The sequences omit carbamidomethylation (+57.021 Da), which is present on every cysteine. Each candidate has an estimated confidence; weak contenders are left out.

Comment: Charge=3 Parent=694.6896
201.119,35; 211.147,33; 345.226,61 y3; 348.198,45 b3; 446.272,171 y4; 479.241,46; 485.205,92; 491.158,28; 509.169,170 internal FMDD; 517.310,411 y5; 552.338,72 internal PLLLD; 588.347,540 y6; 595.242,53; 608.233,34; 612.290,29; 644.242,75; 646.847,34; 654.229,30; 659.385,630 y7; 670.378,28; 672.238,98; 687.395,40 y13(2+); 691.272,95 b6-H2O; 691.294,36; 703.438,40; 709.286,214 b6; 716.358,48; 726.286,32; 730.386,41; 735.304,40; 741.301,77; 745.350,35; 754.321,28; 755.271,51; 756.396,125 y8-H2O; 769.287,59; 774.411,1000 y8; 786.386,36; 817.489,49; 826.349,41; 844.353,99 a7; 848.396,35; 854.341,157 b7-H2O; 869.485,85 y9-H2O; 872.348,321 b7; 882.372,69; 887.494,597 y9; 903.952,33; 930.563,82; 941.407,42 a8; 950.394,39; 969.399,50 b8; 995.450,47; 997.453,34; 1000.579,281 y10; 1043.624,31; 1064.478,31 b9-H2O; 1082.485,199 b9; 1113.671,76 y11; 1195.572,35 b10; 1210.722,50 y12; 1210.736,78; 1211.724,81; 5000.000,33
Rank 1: TVFMDDYPLLLDAAATGLR
How sure: high
Molecular formula: C94H148N22O29S
Share of listed intensity explained: 76%
Backbone bonds with an ion: 12 of 18
Observed mass: 2081.047 Da
Stretches of unproven order: T1-F3, M4-D6, G17-R19

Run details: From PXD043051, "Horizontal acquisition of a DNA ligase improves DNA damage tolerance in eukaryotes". The sample comes from Adineta vaga. Experimental condition: material: whole animal soluble protein extract. Peptides were generated by digestion with trypsin. Instrument used: timsTOF Pro.